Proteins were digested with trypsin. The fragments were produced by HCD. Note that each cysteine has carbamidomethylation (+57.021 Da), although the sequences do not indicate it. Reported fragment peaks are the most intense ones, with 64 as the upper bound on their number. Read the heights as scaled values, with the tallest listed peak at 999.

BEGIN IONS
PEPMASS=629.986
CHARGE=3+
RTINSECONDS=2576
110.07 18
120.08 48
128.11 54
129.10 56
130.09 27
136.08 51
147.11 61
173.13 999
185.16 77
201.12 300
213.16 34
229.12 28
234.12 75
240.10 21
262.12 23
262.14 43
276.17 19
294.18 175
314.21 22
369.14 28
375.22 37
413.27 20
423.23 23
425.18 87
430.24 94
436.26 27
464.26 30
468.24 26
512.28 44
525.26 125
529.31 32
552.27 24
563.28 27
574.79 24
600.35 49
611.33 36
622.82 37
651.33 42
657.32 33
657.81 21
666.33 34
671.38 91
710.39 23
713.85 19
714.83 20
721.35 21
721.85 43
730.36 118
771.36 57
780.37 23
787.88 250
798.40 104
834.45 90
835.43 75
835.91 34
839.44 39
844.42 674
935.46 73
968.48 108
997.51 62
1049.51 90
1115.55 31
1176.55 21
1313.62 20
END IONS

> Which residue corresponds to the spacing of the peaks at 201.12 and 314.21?
Between the peaks lies a gap of 113.09, matching leucine or isoleucine (L/I), for which the residue mass is 113.08.

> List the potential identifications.
1. SIIDQYELREEHLDK, secure

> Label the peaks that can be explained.
110.07 imm(H); 129.10 y1-H2O; 130.09 y1-NH3; 136.08 imm(Y); 147.11 y1; 173.13 a2; 201.12 b2; 229.12 internal-ID; 262.14 y2; 314.21 b3; 375.22 y3; 512.28 y4; 563.28 y13(3+); 666.33 y10(2+); 721.35 y11-H2O(2+); 721.85 y11-NH3(2+); 730.36 y11(2+); 787.88 y12(2+); 844.42 y13(2+)